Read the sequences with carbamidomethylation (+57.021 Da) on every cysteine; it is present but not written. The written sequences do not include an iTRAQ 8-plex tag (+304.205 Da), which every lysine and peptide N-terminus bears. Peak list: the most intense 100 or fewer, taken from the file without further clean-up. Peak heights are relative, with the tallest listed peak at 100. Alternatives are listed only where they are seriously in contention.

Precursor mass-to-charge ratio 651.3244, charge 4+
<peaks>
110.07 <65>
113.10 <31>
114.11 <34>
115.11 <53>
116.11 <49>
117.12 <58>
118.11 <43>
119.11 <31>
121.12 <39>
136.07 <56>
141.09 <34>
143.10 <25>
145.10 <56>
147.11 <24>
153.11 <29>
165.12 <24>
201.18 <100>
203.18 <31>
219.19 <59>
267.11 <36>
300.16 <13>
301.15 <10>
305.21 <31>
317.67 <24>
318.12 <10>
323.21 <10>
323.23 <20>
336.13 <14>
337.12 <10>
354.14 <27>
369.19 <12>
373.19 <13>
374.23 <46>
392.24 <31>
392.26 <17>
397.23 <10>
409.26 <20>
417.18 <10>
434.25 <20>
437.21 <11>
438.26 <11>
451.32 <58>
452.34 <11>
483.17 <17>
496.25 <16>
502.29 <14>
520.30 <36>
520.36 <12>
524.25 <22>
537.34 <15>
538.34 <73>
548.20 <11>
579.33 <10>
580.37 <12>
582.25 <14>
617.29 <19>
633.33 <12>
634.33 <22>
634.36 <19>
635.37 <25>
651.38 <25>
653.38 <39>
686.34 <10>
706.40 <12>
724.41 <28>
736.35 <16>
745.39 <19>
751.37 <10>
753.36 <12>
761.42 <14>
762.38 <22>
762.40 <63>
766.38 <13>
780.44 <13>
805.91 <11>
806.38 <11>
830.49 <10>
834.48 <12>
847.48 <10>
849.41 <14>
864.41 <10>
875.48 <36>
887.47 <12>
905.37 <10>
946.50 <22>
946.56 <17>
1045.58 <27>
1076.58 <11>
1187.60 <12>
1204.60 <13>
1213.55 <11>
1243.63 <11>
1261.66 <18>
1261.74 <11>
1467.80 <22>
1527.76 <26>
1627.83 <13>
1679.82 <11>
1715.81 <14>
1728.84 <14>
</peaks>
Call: SQNQLAVSEHETSYADSK, probability 0.99
Modified residues: only the fixed ones
Backbone bonds with an ion: 14 of 17
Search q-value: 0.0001
Marked peaks: y2 = 538.34; imm(H) = 110.07; b4 = 762.40; tag reporter = 117.12; y1 = 451.32; imm(Y) = 136.07; tag reporter = 115.11; tag reporter = 116.11; tag reporter = 118.11; tag reporter = 121.12; y3 = 653.38; b2 = 520.30; b5 = 875.48; tag reporter = 114.11; b1 = 392.24; tag reporter = 119.11; intact tag = 305.21; tag reporter = 113.10; y4 = 724.41; int SEH = 354.14; b7 = 1045.58; b11 = 1527.76; y3-H2O = 635.37; b3 = 634.33; b4-NH3 = 745.39; b9 = 1261.66; b2-H2O = 502.29; b13-H2O^2+ = 849.41; b13 = 1715.81; y8 = 1204.60; y4-H2O = 706.40; y5 = 887.47; b12-H2O^2+ = 805.91; b12-NH3^2+ = 806.38; b9-H2O = 1243.63; int ETS = 318.12; y13^2+ = 864.41

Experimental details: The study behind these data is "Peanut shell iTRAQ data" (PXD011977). Material from Arachis hypogaea was analysed. Sample details: run type: fraction series; material: shell; extract: high-pH reversed-phase peptide fraction; itraq channels: mixed treatment conditions. Peptides were generated by digestion with trypsin. Mass spectrometer used: TripleTOF 5600.